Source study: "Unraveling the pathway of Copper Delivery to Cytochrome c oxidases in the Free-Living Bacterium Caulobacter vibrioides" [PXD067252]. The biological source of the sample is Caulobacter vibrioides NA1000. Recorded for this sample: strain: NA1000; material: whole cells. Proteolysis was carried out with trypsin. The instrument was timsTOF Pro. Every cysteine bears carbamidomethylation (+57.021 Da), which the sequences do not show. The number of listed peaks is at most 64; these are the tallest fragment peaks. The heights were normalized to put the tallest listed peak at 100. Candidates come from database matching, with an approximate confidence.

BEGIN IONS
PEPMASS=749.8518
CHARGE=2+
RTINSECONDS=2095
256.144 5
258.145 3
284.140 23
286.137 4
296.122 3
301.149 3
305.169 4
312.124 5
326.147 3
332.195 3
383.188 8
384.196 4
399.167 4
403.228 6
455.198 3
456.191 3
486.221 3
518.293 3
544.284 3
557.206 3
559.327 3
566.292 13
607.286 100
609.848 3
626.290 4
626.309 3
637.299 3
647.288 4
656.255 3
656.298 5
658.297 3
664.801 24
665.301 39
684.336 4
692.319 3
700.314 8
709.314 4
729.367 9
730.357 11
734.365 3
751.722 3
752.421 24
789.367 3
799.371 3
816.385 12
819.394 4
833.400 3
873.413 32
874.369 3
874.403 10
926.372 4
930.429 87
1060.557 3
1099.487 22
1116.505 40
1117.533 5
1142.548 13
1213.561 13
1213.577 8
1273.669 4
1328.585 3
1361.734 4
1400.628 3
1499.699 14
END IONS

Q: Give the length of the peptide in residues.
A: Number of residues: 13.

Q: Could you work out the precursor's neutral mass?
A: Neutral mass = 2 × (m/z − 1.00728) = 1497.689 Da.

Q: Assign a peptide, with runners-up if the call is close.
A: VADPWGGSYYVER
Certainty: 99%

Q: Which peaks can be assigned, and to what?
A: 256.144 int(PW-CO), 258.145 a3, 284.140 int(PW), 286.137 b3, 383.188 b4, 399.167 int(DPW), 403.228 y3, 566.292 y4, 607.286 y10²⁺, 626.290 b6, 664.801 y11²⁺, 665.301 b7-H2O, 700.314 y12²⁺, 816.385 y6, 873.413 y7, 930.429 y8, 1099.487 y9-NH3, 1116.505 y9, 1213.561 y10, 1328.585 y11

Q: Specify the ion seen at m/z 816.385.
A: The annotation at m/z 816.385 is y6, which stands for the last 6 residues (SYYVER), charge 1+.

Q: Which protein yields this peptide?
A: Methylmalonyl-CoA mutase (CCNA_02459, A0A0H3C9U4), residues 388 to 400.

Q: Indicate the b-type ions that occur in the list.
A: b3, b4 and b6.

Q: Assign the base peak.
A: Peak at m/z 607.286, assigned y10²⁺: the last 10 residues (PWGGSYYVER), charge 2+.